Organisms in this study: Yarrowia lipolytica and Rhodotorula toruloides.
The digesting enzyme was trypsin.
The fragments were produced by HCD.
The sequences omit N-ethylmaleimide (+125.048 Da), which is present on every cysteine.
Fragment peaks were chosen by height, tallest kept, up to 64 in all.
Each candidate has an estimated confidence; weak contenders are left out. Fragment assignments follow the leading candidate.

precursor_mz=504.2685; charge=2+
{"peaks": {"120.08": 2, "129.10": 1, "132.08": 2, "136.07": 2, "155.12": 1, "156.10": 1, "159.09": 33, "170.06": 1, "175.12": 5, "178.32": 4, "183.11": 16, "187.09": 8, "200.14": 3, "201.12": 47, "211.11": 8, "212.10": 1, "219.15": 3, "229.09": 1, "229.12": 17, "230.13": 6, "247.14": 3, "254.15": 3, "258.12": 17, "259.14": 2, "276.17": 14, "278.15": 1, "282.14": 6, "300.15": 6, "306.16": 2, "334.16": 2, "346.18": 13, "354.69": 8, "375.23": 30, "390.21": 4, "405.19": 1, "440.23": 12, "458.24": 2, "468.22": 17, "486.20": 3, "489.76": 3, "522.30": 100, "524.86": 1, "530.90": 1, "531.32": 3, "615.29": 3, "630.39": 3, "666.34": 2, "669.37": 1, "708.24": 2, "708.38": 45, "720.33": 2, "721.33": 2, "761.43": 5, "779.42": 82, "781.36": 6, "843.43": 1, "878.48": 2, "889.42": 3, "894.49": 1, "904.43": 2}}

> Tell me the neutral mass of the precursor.
M = (m/z − 1.00728) × 2 = 1006.522 Da.

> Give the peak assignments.
y1 at 175.12; y2 at 276.17; y3 at 375.23; y4 at 522.30; y5 at 708.38; y5 2+ at 354.69; y6 at 779.42; y6 2+ at 390.21; y7 at 878.48; b2 at 229.12; b3 at 300.15; y2-NH3 at 259.14; y5-NH3 2+ at 346.18; b2-H2O at 211.11; b3-H2O at 282.14; b4-H2O at 468.22; b5-H2O at 615.29; a2 at 201.12; int(FV-CO) at 219.15; int(AW-CO) at 230.13; int(FV) at 247.14; int(AW) at 258.12; int(WF-CO) at 306.16; int(WF) at 334.16; int(AWF) at 405.19; imm F at 120.08; imm W at 159.09

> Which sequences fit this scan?
EVAWFVTR
Posterior probability: 99%

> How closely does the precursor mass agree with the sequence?
Expected m/z 504.2691; deviation -1.2 ppm.